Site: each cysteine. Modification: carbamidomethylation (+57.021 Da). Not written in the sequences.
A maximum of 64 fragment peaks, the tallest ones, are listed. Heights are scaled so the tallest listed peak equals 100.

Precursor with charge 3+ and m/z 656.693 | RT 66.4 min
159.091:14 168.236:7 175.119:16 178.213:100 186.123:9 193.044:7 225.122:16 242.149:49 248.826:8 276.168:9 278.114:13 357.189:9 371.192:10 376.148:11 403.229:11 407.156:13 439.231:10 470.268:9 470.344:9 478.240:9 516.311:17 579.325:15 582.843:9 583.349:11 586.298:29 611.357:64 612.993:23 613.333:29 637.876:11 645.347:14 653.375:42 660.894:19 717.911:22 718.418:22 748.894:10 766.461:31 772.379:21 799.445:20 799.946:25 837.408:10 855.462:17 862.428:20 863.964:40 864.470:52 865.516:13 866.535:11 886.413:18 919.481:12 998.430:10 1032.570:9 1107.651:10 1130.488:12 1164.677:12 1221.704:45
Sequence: LQEYNVGGK[+114.0429]VIHLVER
Match confidence: very strong, 99%
Next best: n/a
PTMs: a diglycine remnant of ubiquitin on K9 | Chemical formula: C87H142N26O26 | Backbone bonds with an ion: 13 of 15 | Protein match: Large proline-rich protein BAG6 (BAG6, P46379) | Protein positions: 72-87 | Protein's organism: Homo sapiens
Fragment annotation: 175.119 [y_1], 225.122 [b_2-NH3], 242.149 [b_2], 278.114 [internal YN], 357.189 [internal GGK[+114.0429]], 371.192 [b_3], 403.229 [y_3], 407.156 [internal EYN], 516.311 [y_4], 582.843 [y_9^2], 583.349 [y_9^2 13C], 611.357 [y_10^2], 653.375 [y_5], 660.894 [y_11^2], 717.911 [y_12^2], 718.418 [y_12^2 13C], 766.461 [y_6], 799.445 [y_13^2], 799.946 [y_13^2 13C], 855.462 [y_14-NH3^2], 863.964 [y_14^2], 864.470 [y_14^2 13C], 865.516 [y_7], 919.481 [y_15-NH3^2], 1107.651 [y_8], 1164.677 [y_9], 1221.704 [y_10]

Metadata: Sampled organism(s): Homo sapiens. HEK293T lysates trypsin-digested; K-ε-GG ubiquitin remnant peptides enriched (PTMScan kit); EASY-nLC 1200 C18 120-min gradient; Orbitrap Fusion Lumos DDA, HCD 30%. The sample: strain: HEK293T; material: cells; genotype: mysterin RING finger mutant (H4014N) overexpression; extract: K-ε-GG ubiquitin remnant peptide enrichment. Protein cleavage by trypsin. Run on Orbitrap Fusion Lumos, fragmented with HCD.